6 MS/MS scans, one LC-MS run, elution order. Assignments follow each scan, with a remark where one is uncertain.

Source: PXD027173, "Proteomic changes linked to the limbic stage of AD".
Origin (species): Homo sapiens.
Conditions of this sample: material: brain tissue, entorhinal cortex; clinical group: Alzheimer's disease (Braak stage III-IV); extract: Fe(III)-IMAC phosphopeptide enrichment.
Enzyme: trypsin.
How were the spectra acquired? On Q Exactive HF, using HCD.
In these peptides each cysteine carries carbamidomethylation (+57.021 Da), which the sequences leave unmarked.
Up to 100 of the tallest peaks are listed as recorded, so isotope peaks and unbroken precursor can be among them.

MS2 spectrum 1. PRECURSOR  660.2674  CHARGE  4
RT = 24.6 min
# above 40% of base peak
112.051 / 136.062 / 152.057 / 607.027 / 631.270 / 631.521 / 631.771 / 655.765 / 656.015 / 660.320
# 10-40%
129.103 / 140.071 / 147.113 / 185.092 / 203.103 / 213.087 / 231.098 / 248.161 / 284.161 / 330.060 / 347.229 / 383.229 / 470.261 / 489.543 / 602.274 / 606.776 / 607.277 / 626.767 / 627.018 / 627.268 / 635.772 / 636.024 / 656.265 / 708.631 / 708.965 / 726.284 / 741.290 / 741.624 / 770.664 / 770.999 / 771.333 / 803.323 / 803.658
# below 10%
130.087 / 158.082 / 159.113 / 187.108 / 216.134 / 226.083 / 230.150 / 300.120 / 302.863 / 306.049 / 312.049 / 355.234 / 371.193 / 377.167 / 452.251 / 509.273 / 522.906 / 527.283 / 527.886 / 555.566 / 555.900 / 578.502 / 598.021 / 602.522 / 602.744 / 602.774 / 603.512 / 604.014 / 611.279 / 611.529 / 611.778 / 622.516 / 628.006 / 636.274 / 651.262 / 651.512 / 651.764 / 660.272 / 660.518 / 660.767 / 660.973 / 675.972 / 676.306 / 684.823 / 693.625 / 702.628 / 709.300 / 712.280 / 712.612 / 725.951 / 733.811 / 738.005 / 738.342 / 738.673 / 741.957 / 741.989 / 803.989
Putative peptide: ETSVSKEDT[+79.9663]DHEEKAS[+79.9663]NEDVTK
Certainty: 0.95
Monoisotopic mass: 2637.0368 Da
Ions assigned:
129.103	y1-H2O
130.087	y1-NH3
147.113	y1
203.103	a2
213.087	b2-H2O
230.150	y2-H2O
231.098	b2
248.161	y2
300.120	b3-H2O
347.229	y3
489.543	y12+++
527.886	y13+++
602.744	y20++++
628.006	y21++++
635.772	prec-H3PO4++++
636.024	prec-H3PO4++++ M+1
636.274	prec-H3PO4++++ M+2
655.765	prec-H2O++++
656.015	prec-NH3++++
656.265	prec-NH3++++ M+1
684.823	y12-H3PO4++
712.280	y17+++
712.612	y17+++ M+1
733.811	y12++
741.290	y18+++
741.624	y18+++ M+1
741.957	y18+++ M+2
803.323	y20+++
803.658	y20+++ M+1
803.989	y20+++ M+2

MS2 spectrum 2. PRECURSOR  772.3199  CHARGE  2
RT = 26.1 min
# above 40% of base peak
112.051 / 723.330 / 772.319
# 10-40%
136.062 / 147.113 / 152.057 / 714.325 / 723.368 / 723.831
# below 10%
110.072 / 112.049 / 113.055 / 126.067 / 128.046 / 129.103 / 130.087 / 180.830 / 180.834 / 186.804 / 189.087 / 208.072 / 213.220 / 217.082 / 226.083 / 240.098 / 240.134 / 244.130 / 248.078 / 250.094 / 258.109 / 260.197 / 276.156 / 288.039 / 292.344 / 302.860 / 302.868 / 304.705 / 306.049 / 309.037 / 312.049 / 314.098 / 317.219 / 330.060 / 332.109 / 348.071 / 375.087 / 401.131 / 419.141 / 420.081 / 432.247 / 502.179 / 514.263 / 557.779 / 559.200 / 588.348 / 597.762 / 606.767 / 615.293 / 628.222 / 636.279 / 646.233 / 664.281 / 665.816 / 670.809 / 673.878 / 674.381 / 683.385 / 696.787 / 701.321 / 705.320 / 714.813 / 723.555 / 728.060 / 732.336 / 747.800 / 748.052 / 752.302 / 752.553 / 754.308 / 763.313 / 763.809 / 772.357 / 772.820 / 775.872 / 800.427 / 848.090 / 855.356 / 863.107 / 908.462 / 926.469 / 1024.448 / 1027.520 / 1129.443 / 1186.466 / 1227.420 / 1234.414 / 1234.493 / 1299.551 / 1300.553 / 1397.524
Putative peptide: DTDSTGS[+79.9663]PDRDGIK
Certainty: 0.95
Monoisotopic mass: 1542.6199 Da
Ions assigned:
129.103	y1-H2O
130.087	y1-NH3
147.113	y1
189.087	a2
217.082	b2
260.197	y2
314.098	b3-H2O
317.219	y3
332.109	b3
401.131	b4-H2O
419.141	b4
432.247	y4
502.179	b5-H2O
514.263	y10-H3PO4++
557.779	y11-H3PO4++
559.200	b6-H2O
588.348	y5
597.762	y11-H2O++
606.767	y11++
615.293	y12-H3PO4++
646.233	b7-H3PO4
664.281	y12++
665.816	y13-H3PO4++
723.330	prec-H3PO4++
723.831	prec-H3PO4++ M+1
763.313	prec-H2O++
763.809	prec-H2O++ M+1
772.319	prec++
772.820	prec++ M+1
800.427	y7
926.469	y9-H3PO4
1024.448	y9
1027.520	y10-H3PO4
1129.443	b11-H3PO4
1186.466	b12-H3PO4
1227.420	b11
1299.551	b13-H3PO4
1300.553	b13-H3PO4 M+1
1397.524	b13

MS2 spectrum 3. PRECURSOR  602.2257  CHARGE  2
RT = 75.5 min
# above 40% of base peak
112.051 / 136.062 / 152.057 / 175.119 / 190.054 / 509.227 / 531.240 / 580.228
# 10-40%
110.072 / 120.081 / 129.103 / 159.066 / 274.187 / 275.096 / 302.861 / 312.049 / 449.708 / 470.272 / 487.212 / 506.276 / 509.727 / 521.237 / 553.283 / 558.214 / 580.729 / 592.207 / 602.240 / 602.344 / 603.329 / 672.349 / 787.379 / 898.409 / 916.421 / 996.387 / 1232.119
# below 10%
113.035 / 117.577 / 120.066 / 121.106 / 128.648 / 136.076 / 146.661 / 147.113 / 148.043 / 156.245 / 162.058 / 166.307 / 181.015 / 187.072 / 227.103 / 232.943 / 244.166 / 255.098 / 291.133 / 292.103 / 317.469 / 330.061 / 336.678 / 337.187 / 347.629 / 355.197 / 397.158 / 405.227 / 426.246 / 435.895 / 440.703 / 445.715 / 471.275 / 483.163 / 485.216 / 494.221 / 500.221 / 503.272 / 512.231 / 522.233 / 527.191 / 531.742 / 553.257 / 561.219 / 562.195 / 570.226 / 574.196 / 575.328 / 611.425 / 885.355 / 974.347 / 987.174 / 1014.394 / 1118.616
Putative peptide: [+42.0106]-M[+15.9949]EDS[+79.9663]PTMVR
Certainty: 0.98
Monoisotopic mass: 1202.4349 Da
Ions assigned:
162.058	a1
175.119	y1
190.054	b1
255.098	b2-CH4SO
274.187	y2
336.678	y6-H3PO4++
405.227	y3
506.276	y4
570.226	prec-CH4SO++
672.349	y6-H3PO4
787.379	y7-H3PO4
885.355	y7
916.421	y8-H3PO4
996.387	y8-H2O
1014.394	y8

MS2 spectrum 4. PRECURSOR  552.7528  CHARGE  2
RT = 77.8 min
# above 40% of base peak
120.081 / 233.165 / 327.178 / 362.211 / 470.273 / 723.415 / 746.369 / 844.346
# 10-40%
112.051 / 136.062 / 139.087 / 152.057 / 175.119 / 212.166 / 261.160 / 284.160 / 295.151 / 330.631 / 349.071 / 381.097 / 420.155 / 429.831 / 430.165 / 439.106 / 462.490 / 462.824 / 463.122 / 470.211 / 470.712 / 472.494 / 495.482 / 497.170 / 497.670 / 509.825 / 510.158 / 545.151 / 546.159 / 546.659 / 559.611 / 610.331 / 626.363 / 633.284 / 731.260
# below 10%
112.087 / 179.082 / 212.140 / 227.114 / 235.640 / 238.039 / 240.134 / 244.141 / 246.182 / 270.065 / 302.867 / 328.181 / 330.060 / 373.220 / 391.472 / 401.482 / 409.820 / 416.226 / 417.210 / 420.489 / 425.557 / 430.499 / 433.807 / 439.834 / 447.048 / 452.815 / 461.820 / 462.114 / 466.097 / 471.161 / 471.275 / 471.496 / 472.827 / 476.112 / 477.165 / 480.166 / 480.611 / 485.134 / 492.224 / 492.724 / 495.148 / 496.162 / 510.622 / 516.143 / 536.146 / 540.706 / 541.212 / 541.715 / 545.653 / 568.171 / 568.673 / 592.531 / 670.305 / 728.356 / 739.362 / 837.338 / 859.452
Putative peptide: FLLSES[+79.9663]GSGK
Certainty: 0.45
Other contenders: FLLSESGS[+79.9663]GK, 0.40
The fragments leave the site open.
Ions assigned (best match):
120.081	immonium F
233.165	a2
261.160	b2
417.210	y5-H3PO4
470.211	y9-H2O++
470.712	y9-H2O++ M+1
497.170	y5-H2O
633.284	y7-H3PO4
731.260	y7
746.369	y8-H3PO4
844.346	y8
859.452	y9-H3PO4

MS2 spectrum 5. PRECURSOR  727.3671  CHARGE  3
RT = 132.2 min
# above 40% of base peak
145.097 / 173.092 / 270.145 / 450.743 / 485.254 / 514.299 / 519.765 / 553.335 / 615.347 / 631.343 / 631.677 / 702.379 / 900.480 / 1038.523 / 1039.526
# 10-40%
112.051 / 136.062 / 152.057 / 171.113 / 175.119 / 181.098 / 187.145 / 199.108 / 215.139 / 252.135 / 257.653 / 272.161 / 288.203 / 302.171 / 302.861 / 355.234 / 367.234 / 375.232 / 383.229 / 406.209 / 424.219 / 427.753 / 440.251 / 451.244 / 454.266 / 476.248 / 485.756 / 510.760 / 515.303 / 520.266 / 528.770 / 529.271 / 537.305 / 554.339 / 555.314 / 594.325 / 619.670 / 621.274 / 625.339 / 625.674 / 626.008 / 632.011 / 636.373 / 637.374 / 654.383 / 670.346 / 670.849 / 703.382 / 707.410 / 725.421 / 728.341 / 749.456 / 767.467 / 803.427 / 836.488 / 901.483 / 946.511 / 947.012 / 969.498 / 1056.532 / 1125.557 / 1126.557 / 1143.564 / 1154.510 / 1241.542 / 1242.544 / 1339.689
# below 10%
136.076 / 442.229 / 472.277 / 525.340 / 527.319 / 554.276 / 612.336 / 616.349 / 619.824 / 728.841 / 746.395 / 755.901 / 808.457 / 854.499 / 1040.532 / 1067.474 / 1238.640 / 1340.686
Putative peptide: TAPTALGITLSSS[+79.9663]PTSTPELR
Certainty: 0.99
Monoisotopic mass: 2179.0773 Da
Ions assigned:
145.097	a2
171.113	int(LG)
173.092	b2
175.119	y1
181.098	int(PT-H2O)
187.145	int(IT-CO)
199.108	int(PT)
215.139	int(IT)
252.135	b3-H2O
257.653	y4++
270.145	b3
272.161	int(GIT)
288.203	y2
302.171	int(TLS)
355.234	int(ALGI)
383.229	int(PTAL)
424.219	b5-H2O
440.251	int(PTALG)
442.229	b5
450.743	y8++
451.244	y8++ M+1
485.254	y9-H3PO4++
485.756	y9-H3PO4++ M+1
514.299	y4
515.303	y4 M+1
527.319	a6
528.770	y10-H3PO4++
529.271	y10-H3PO4++ M+1
537.305	b6-H2O
553.335	int(PTALGI)
554.339	int(PTALGI) M+1
555.314	b6
594.325	b7-H2O
612.336	b7
615.347	y5
616.349	y5 M+1
621.274	y11++
702.379	y6
703.382	y6 M+1
707.410	b8-H2O
725.421	b8
803.427	y7
808.457	b9-H2O
900.480	y8
901.483	y8 M+1
969.498	y9-H3PO4
1056.532	y10-H3PO4
1067.474	y9
1143.564	y11-H3PO4
1154.510	y10
1241.542	y11
1242.544	y11 M+1

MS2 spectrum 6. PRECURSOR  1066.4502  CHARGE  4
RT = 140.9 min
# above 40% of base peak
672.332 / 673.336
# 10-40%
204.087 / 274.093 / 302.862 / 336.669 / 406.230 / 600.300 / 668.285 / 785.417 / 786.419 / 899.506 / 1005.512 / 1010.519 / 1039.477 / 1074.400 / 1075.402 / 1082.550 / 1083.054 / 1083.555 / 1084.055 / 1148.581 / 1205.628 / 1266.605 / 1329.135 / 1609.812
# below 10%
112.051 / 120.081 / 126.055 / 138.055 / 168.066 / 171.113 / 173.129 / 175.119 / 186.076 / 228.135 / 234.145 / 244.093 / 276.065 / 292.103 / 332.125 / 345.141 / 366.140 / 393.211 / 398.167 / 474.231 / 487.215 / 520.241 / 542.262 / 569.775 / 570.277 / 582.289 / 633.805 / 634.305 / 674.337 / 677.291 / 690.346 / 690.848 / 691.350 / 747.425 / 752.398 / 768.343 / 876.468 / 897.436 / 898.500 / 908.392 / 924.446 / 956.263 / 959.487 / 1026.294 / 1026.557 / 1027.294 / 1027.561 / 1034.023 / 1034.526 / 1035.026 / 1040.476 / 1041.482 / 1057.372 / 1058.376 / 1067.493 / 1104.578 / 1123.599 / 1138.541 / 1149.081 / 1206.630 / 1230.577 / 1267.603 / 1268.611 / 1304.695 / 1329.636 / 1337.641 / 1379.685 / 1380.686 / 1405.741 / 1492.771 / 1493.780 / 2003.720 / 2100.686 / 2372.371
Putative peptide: DCFPYNNYPDS[+79.9663]DDDTEAPPPYSPIGDDVQLLPTPSDR
Certainty: 0.60
Other contenders: DCFPYNNYPDSDDDT[+79.9663]EAPPPYSPIGDDVQLLPTPSDR, 0.30
The fragments leave the site open.
Ions assigned (best match):
120.081	immonium F
175.119	y1
276.065	b2
336.669	y6++
393.211	y7++
474.231	y4
542.262	int(PPPYS)
672.332	y6
673.336	y6 M+1
674.337	y6 M+2
785.417	y7
786.419	y7 M+1
898.500	y8
899.506	y8 M+1
1026.557	y9
1027.561	y9 M+1
1034.023	y19++
1034.526	y19++ M+1
1035.026	y19++ M+2
1057.372	b8-NH3
1058.376	b8-NH3 M+1
1074.400	b8
1075.402	b8 M+1
1082.550	y20++
1083.054	y20++ M+1
1083.555	y20++ M+2
1084.055	y20++ M+3